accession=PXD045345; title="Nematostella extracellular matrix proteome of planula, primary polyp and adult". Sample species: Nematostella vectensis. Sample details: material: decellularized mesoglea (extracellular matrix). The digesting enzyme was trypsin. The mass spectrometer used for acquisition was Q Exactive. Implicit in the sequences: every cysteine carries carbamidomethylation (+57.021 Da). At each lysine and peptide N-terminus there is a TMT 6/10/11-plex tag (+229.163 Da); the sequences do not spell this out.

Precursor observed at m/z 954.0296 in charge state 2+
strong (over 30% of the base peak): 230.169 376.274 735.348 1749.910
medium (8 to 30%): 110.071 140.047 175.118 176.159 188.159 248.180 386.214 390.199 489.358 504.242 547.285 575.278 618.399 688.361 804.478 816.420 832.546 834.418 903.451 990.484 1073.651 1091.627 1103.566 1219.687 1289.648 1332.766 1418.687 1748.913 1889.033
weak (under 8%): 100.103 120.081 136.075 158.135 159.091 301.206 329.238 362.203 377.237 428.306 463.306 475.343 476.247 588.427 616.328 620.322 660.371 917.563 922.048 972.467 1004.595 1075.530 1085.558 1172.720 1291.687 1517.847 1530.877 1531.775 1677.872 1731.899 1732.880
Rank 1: CNALQSSLWELK 0.99
Modifications: only the fixed ones; Elemental formula: C79[13C]8H141N19[15N]2O24S; Calculated monoisotopic mass: 1906.0388 Da; Error: +3.1 ppm; Share of listed intensity explained: 60%; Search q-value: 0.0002; Protein: CCAAT-binding factor domain-containing protein (NEMVEDRAFT_v1g241285, A7RX49); Position in protein: 442-453; Taxon: Nematostella vectensis; Measured neutral mass: 1906.045 Da; Stretches of unproven order: none
Fragment matches: {"376.274": "y(1) +K", "489.358": "y(2) +L", "618.399": "y(3) +E", "804.478": "y(4) +W", "917.563": "y(5) +L", "1004.595": "y(6) +S", "1091.627": "y(7) +S", "1219.687": "y(8) +Q", "1332.766": "y(9) +L", "1517.847": "y(11) +NA", "390.199": "b(1) +C", "504.242": "b(2) +N", "575.278": "b(3) +A", "688.361": "b(4) +L", "816.420": "b(5) +Q", "903.451": "b(6) +S", "990.484": "b(7) +S", "1103.566": "b(8) +L", "1289.648": "b(9) +W", "1418.687": "b(10) +E", "1531.775": "b(11) +L", "972.467": "b(7)-H2O", "1085.558": "b(8)-H2O", "362.203": "a(1)", "476.247": "a(2)", "547.285": "a(3)", "660.371": "a(4)", "159.091": "immonium W", "230.169": "tag ion"}